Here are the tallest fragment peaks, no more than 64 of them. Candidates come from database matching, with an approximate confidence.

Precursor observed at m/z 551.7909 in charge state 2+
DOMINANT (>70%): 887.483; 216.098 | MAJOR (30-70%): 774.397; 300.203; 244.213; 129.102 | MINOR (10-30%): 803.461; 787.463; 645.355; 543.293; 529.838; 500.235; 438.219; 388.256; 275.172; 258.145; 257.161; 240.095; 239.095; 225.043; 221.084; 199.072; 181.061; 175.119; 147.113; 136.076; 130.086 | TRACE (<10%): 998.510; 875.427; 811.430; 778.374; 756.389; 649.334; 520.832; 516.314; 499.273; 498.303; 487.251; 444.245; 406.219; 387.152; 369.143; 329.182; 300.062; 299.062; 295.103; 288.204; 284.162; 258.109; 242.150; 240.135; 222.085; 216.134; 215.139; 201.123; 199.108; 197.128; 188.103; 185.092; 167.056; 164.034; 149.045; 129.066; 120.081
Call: SQIEEQIQK
Estimated probability: 99%
Close rivals: -
Chemical formula: C46H79N13O18
Precursor error: +0.6 ppm
Bond coverage: 7 of 8
Protein's organism: Entamoeba histolytica
Precursor neutral mass: 1101.567 Da
Assignments: 129.10 -> y1-H2O, 130.09 -> y1-NH3, 147.11 -> y1, 188.10 -> a2, 199.07 -> b2-NH3, 216.10 -> b2, 242.15 -> internal QI, 257.16 -> y2-H2O, 258.11 -> internal EQ, 258.15 -> y2-NH3, 275.17 -> y2, 329.18 -> b3, 369.14 -> internal EEQ-H2O, 387.15 -> internal EEQ, 388.26 -> y3, 444.25 -> y7^2, 498.30 -> y4-H2O, 499.27 -> y8-H2O^2, 500.24 -> internal QIEE, 516.31 -> y4, 645.36 -> y5, 756.39 -> y6-H2O, 774.40 -> y6, 887.48 -> y7, 998.51 -> y8-NH3

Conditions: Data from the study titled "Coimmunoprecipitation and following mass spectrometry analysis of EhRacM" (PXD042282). Sample species: Entamoeba histolytica HM-1:IMSS. Sample details: strain: HM-1:IMSS; material: trophozoites; genotype: empty vector (pEhEx-HA mock); treatment: DSP crosslinking; medium: BIS medium; extract: anti-HA co-immunoprecipitation eluate. Proteins were subjected to digestion with trypsin. The instrument used was Orbitrap Fusion Lumos.